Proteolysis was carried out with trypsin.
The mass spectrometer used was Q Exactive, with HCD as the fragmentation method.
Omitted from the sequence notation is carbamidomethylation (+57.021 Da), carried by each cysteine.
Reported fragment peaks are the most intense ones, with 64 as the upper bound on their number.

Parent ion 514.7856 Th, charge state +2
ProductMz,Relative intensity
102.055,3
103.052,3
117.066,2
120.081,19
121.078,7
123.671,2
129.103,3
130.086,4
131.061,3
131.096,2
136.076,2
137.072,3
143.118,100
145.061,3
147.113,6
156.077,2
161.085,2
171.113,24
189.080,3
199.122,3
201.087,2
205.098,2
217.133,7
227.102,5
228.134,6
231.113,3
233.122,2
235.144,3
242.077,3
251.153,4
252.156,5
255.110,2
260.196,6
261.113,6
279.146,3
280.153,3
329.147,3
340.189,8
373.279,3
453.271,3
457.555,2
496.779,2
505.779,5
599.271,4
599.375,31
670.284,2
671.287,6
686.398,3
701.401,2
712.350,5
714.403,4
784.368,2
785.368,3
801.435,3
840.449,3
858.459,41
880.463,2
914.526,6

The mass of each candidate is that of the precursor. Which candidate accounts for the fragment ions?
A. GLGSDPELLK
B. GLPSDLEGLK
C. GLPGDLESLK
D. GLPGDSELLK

A; GLGSDPELLK. Ion matches (b and y): 9 for A, 5 for B, 4 for C and 5 for D.

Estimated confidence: firm
What each peak is: a2 at 143.118; y8 at 858.459; y5 at 599.375; b2 at 171.113; int. PEL at 340.189; b3 at 228.134; y1 at 147.113; y2 at 260.196; parent-18^2 at 505.779; int. PE at 227.102; y6 at 714.403; y1-17 at 130.086; int. PELL at 453.271; y1-18 at 129.103; y3 at 373.279; y8-18 at 840.449; y7 at 801.435; E immonium at 102.055; int. GS at 145.061; int. GS-28 at 117.066